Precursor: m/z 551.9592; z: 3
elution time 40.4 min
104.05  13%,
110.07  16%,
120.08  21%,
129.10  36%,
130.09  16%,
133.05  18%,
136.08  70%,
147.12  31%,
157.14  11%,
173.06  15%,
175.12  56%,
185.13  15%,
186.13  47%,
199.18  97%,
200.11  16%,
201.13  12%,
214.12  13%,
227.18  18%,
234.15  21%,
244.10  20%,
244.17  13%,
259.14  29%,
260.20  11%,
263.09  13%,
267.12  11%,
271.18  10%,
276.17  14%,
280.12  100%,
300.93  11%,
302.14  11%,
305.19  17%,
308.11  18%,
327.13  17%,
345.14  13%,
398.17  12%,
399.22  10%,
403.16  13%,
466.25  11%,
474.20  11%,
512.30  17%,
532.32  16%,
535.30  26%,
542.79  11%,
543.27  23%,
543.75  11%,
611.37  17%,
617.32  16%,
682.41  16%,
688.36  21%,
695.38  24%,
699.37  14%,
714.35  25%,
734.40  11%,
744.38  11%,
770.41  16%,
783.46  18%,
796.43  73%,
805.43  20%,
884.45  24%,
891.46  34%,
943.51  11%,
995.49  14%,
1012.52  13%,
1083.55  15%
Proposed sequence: IIDGATAQNAMNH(cam)IK
Confidence in the match: moderate
Competing matches: IIDGATAQNAM(cam)NHIK (very weak)
Annotation (best match): imm M = 104.05 | imm H = 110.07 | y1-H2O = 129.10 | y1-NH3 = 130.09 | y1 = 147.12 | a2 = 199.18 | b2 = 227.18 | int DGA = 244.10 | y2 = 260.20 | int DGAT = 345.14 | y5 = 699.37 | y13++ = 714.35 | b8 = 770.41 | b9 = 884.45 | y8-NH3 = 995.49 | y8 = 1012.52 | y9 = 1083.55

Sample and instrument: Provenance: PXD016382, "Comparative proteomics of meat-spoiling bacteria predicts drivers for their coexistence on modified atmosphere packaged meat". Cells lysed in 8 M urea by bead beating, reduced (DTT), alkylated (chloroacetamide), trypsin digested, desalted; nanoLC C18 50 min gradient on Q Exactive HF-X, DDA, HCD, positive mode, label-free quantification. Recorded for this sample: material: bacterial cells; medium: meat simulation medium; time: exponential growth phase. enzyme=trypsin. These are HCD spectra acquired on Q Exactive HF-X.